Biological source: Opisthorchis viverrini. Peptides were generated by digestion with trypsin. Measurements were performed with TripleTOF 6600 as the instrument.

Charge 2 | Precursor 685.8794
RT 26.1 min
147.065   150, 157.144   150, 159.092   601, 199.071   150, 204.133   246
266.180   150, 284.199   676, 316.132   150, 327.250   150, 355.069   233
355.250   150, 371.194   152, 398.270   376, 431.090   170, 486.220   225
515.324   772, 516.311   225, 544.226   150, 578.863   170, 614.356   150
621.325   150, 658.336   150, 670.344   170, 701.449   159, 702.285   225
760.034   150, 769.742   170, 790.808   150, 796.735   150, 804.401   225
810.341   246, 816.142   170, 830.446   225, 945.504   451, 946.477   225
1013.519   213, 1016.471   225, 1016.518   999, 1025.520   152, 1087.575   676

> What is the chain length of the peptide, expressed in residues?
It contains 14 residues.

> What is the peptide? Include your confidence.
GILAADESVPTLGK (prob. 99%)

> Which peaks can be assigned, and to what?
1016.518: y10
515.324: y5
284.199: b3
1087.575: y11
945.504: y9
204.133: y2
830.446: y8
670.344: b7
701.449: y7
371.194: internal LAAD
266.180: b3-18
355.250: b4

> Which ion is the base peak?
The peak at m/z 1016.518 is the ion y10, which here means the last 10 residues (ADESVPTLGK), charge 1+.

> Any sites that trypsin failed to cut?
Count: 0.